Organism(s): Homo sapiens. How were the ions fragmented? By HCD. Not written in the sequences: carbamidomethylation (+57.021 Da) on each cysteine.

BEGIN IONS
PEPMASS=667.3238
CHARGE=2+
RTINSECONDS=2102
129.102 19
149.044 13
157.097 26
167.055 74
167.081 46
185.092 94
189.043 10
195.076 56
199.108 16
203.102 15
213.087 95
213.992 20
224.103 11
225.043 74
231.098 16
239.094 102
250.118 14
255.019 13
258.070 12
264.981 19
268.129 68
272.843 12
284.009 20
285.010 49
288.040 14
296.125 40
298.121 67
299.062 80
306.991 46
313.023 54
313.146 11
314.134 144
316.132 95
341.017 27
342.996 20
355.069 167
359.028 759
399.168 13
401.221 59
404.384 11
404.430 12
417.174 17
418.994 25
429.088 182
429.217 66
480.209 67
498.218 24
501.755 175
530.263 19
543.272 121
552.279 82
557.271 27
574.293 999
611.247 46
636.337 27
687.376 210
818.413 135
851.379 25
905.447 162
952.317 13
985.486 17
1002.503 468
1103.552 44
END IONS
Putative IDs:
1) ETTPSMIPSQSR (0.99)
Chemical formula: C54H92N16O21S; Error: -1.0 ppm; Source protein: CXADR-like membrane protein (CLMP, Q9H6B4); Residues: 357-368; Neutral mass: 1332.633 Da
Fragment matches: 157.10 is internal PS-CO | 167.08 is internal PS-H2O | 185.09 is internal PS | 199.11 is internal TP | 203.10 is a2 | 213.09 is b2-H2O | 231.10 is b2 | 298.12 is internal PSM-H2O | 314.13 is b3-H2O | 316.13 is internal PSM | 429.22 is internal PSMI | 498.22 is b5-H2O | 501.76 is y9++ | 543.27 is y10-H2O++ | 552.28 is y10++ | 557.27 is y5-NH3 | 574.29 is y5 | 687.38 is y6 | 818.41 is y7 | 905.45 is y8 | 1002.50 is y9 | 1103.55 is y10